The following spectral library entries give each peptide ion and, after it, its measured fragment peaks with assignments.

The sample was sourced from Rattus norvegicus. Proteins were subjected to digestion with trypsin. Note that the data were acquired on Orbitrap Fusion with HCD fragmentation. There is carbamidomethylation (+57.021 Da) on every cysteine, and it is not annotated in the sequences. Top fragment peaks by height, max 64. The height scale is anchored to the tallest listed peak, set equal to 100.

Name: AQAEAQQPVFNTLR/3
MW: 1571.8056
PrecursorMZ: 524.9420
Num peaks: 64
110.071 3
120.081 9 imm F
129.066 24
130.065 5
132.081 9
146.093 2
159.092 4
169.133 10 internal PV-CO
175.119 10 y1+
183.076 8 b2-NH3+
187.087 13
197.129 4 internal PV
200.103 20 b2+
201.086 6 internal AE
240.098 4
260.139 54
270.123 2
271.140 7 b3+
272.126 4 internal AEA
286.150 5
288.134 35
288.172 2
300.143 5
303.179 3
308.654 2
311.135 4
316.130 3
328.163 2 internal AQQ
329.149 3
382.173 3 b4-H2O+
383.158 3 b4-NH3+
389.253 2 y3+
400.180 8 b4+
402.246 12
417.173 9
423.743 8 y7++
432.230 2
453.210 2 b5-H2O+
465.730 5
471.219 9 b5+
478.773 3 y8-H2O++
488.249 5
501.316 12
503.293 9 y4+
515.759 3
528.244 3
599.276 5 b6+
632.355 39 y5-H2O+
634.353 4
650.362 40 y5+
667.390 2
710.309 3 b7-NH3+
727.333 6 b7+
743.389 5
744.383 4
749.429 9 y6+
761.397 100
828.462 2 y7-H2O+
829.464 3 y7-NH3+
846.482 53 y7+
848.479 7
947.482 4
957.520 4 y8-NH3+
974.539 3 y8+
Confidence: 0.99

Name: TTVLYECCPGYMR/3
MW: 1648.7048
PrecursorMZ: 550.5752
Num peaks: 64
111.056 1
116.016 8
120.081 2
127.087 2 internal PG-CO
129.066 2
129.102 3
130.050 2
130.086 6
133.043 43 imm C(cam)
136.076 14 imm Y
139.050 2
147.113 5
155.082 5 internal PG
157.097 2
175.107 4 a2+
175.120 4 y1+
178.065 8
185.092 5 b2-H2O+
185.164 3 internal VL-CO
203.102 7 b2+
213.160 3 internal VL
249.161 3 internal LY-CO
260.197 7
265.119 3 internal YE-CO
272.071 2 internal EC-H2O
277.155 4 internal LY
284.161 14 b3-H2O+
289.135 1 y2-NH3+
290.081 3 internal EC
293.114 5 internal YE
302.171 9 b3+
306.160 3 y2+
312.152 20 y5++
318.145 3 internal PGY
321.069 2 internal CC
341.091 2
354.185 2
376.226 1 internal VLY
387.261 2 a4+
392.169 2 y6++
397.244 2 b4-H2O+
406.197 2 internal LYE
415.255 9 b4+
453.143 3 internal YEC
469.220 4 y3+
472.182 1 y7++
488.304 2
526.242 16 y4+
542.298 3
560.309 4 b5-H2O+
563.262 1
578.319 6 b5+
606.271 5 y5-NH3+
613.331 4
623.297 100 y5+
671.340 3
689.351 3 b6-H2O+
707.363 4 b6+
783.328 13 y6+
841.442 17
943.356 8 y7+
954.526 3
1072.398 5 y8+
1235.479 3
Confidence: 0.99

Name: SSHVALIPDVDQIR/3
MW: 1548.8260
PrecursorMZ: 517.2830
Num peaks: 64
112.112 9
116.107 49
120.082 21
129.104 8
136.075 11
143.082 11
145.097 12
159.092 10
171.077 15
175.119 21 y1+
183.150 18
185.165 23
199.072 17
213.089 13
213.161 13
215.139 9
228.097 9
233.166 14
240.135 8
241.155 67
288.204 14 y2+
312.157 10 internal PDV
353.218 22
383.700 28
411.197 11 b4+
421.721 43 y7++
427.186 13 internal PDVD
442.240 8
447.167 8
459.731 47
482.238 22 b5+
484.201 39
499.245 8
500.192 15
531.286 19 y4+
538.282 17
551.280 10
555.282 14
562.320 12
595.322 37 b6+
597.287 20
612.312 11
613.314 15
620.404 8
630.359 19 y5+
677.350 16
725.357 8
736.339 8
743.440 16
745.384 24 y6+
748.382 9
749.373 17
766.394 100
767.385 14
773.410 14
805.401 15
820.473 34
821.460 12
823.455 8
842.438 31 y7+
890.511 34
919.527 13
920.501 16 b9+
1566.781 8
Confidence: 0.99